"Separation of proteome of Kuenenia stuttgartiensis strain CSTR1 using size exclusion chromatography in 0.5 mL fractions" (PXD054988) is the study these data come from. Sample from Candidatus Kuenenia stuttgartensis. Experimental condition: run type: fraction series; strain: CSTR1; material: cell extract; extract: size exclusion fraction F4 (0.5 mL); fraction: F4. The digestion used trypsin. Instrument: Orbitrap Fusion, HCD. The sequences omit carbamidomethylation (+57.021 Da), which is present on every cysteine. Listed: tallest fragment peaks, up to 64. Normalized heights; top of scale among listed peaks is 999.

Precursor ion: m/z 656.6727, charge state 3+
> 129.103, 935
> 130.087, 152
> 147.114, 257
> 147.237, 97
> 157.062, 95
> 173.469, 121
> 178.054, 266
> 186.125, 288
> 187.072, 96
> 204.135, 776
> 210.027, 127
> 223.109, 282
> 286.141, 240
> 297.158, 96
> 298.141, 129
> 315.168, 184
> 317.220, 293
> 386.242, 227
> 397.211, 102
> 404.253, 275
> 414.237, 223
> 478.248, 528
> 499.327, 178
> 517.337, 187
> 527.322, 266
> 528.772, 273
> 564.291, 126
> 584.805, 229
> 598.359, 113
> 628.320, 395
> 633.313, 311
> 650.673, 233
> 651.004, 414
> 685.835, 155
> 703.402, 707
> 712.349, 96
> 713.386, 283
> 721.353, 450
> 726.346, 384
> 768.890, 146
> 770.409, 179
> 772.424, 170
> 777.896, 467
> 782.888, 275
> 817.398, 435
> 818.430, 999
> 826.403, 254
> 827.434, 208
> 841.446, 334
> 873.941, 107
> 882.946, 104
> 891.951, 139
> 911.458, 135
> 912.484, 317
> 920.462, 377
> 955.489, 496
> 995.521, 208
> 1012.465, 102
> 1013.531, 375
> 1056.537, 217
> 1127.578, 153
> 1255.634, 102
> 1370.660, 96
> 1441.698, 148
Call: KGEVIADGAATHN(deam)GELSLGK (0.99)
Modifications: deamidation on N13 | Chemical formula: C83H138N24O31 | Precursor error: +0.1 ppm | Bonds covered: 18 of 19 | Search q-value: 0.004 | Protein: DNA-directed RNA polymerase subunit beta (rpoB, Q1Q128) | Position in protein: 700-719 | Organism: Kuenenia stuttgartiensis | Order not fixed by the main ion series: G14-E15
Fragment ions: y8 818.430 | y1-H2O 129.103 | y2 204.135 | y7 703.402 | y9²⁺ 478.248 | y9 955.489 | y16²⁺ 777.896 | y15²⁺ 721.353 | b17-H2O²⁺ 817.398 | precursor-NH3³⁺ 651.004 | y13²⁺ 628.320 | b15²⁺ 726.346 | y19²⁺ 920.462 | b11 1013.531 | b9 841.446 | b10 912.484 | b13²⁺ 633.313 | y3 317.220 | b2 186.125 | b7 713.386 | y4 404.253 | b16²⁺ 782.888 | y10²⁺ 528.772 | b5 527.322 | y1 147.114 | b17²⁺ 826.403 | int(GEV) 286.141 | precursor-H2O³⁺ 650.673 | y4-H2O 386.242 | b4 414.237 | y10 1056.537 | y17²⁺ 827.434 | b11-H2O 995.521 | y5 517.337 | b3 315.168 | b8 770.409 | y5-H2O 499.327 | y14²⁺ 685.835 | y11 1127.578 | y1-NH3 130.087 | y15 1441.698 | y16-H2O²⁺ 768.890 | y18²⁺ 891.951 | b19²⁺ 911.458 | b3-NH3 298.141 | y11²⁺ 564.291 | b6 598.359 | b18-H2O²⁺ 873.941 | b18²⁺ 882.946 | b4-NH3 397.211 | y13 1255.634 | int(GE) 187.072 | b3-H2O 297.158 | y14 1370.660 | y15-H2O²⁺ 712.349